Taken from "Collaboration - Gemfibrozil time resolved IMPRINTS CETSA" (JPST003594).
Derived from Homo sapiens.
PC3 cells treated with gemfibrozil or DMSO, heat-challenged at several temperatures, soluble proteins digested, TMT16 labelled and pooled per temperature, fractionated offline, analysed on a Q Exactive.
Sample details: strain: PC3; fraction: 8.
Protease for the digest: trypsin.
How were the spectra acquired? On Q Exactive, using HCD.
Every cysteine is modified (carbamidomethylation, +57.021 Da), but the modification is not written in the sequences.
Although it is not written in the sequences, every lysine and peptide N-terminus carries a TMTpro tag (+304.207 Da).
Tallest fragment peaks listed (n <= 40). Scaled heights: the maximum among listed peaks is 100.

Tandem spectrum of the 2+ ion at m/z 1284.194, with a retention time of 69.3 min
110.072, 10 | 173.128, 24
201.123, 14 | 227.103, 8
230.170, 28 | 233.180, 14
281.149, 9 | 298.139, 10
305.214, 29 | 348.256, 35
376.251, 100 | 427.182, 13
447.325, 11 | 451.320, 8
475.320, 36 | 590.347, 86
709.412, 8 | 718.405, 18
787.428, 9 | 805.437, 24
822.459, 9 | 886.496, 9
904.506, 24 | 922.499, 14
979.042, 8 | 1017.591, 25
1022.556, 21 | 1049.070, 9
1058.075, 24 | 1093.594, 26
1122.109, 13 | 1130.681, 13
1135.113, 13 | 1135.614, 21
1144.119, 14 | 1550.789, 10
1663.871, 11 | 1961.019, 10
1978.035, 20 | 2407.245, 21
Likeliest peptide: AVDQSVLLMRPEAELSAATVY
Est. probability: 99%
Close rivals: none close
Formula: C107[13C]7H188N26[15N]2O36S
Explained intensity: 89%
Source protein: Alpha-2-macroglobulin (A2M, Q7SIH1)
Protein positions: 599-619
Observed mass: 2566.373 Da
Specificity: one end was not made by the enzyme
Interpreted peaks: {"internal LS-CO": 173.128, "internal LS": 201.123, "internal PE": 227.103, "y2": 281.149, "internal PEA": 298.139, "intact tag": 305.214, "a1": 348.256, "b1": 376.251, "internal PEAE": 427.182, "a2": 447.325, "b2": 475.320, "b3": 590.347, "b10 2+": 709.412, "b4": 718.405, "b5-H2O": 787.428, "b5": 805.437, "b12 2+": 822.459, "b6-H2O": 886.496, "b6": 904.506, "b14 2+": 922.499, "b15 2+": 979.042, "b7": 1017.591, "b16 2+": 1022.556, "b17-H2O 2+": 1049.070, "b17 2+": 1058.075, "b18 2+": 1093.594, "b8": 1130.681, "b19-H2O 2+": 1135.113, "b19-NH3 2+": 1135.614, "b19 2+": 1144.119, "y14": 1550.789, "y15": 1663.871, "y18-NH3": 1961.019, "y18": 1978.035}